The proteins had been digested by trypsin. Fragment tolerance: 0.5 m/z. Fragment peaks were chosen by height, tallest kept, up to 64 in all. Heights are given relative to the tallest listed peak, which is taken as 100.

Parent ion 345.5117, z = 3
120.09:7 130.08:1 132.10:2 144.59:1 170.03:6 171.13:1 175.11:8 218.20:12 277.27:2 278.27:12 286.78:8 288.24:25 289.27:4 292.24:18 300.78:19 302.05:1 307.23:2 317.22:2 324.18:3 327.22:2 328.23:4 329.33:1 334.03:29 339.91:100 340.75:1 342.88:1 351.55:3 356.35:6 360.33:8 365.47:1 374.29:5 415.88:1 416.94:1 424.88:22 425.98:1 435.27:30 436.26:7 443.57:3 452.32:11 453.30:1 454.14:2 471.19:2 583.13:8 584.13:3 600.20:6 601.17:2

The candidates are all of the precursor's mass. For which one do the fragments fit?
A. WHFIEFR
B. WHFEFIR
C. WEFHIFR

WHFEFIR, choice B.

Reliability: 0.99
Fragment assignments: 175.11 -> y1, 288.24 -> y2, 435.27 -> y3, 218.20 -> y3^2, 356.35 -> y5^2, 424.88 -> y6^2, 324.18 -> b2, 600.20 -> b4, 300.78 -> b4^2, 374.29 -> b5^2, 339.91 -> p-18^3, 120.09 -> F immonium, 436.26 -> y3 13C, 601.17 -> b4 13C